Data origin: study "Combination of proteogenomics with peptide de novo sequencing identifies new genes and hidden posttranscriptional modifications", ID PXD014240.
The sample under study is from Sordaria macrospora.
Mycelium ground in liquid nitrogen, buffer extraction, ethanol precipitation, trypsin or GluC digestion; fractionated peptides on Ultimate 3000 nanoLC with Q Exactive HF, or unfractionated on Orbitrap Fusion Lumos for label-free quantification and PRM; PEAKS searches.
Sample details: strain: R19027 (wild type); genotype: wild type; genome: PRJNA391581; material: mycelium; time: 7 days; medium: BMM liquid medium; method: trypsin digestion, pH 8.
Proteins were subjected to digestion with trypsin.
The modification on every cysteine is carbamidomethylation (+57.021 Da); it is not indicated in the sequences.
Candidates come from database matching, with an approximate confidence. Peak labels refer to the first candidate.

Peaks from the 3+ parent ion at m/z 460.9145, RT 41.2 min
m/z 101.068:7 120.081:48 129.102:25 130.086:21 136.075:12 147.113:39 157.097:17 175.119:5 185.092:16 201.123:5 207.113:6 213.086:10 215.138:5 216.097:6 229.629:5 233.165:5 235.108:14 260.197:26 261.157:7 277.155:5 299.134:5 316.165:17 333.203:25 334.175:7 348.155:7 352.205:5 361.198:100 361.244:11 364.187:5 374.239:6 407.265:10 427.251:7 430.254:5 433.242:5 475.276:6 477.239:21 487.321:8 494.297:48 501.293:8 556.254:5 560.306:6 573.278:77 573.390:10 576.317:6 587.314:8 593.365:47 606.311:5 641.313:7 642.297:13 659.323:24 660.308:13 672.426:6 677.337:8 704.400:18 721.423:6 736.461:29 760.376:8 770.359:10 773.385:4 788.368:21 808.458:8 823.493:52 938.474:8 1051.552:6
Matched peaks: y1 +K (147.113) | y2 +I (260.197) | y3 +F (407.265) | y4 +S (494.297) | y5 +V (593.365) | y6 +Q (721.423) | y7 +S (808.458) | b3 +RGF (361.198) | b4^2+ +P (229.629) | b5 +D (573.278) | b6 +S (660.308) | b7 +Q (788.368) | y1-18 (129.102) | y1-17 (130.086) | y6-17 (704.400) | b5-17 (556.254) | b6-18 (642.297) | b7-18 (770.359) | a3 (333.203) | a7 (760.376) | internal PD-28 (185.092) | internal SF-28 (207.113) | internal PD (213.086) | internal SQ (216.097) | internal FI-28 (233.165) | internal SF (235.108) | internal FI (261.157) | internal VSF-18 (316.165) | internal VSF (334.175) | imm(F) (120.081)
Top hit: RGFPDSQVSFIK
Estimated probability: 99%
PTMs: none
Molecular formula: C63H97N17O18
Share of listed intensity explained: 66%
Bond coverage: 9 of 11
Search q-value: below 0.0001
Order taken from the database: R1-F3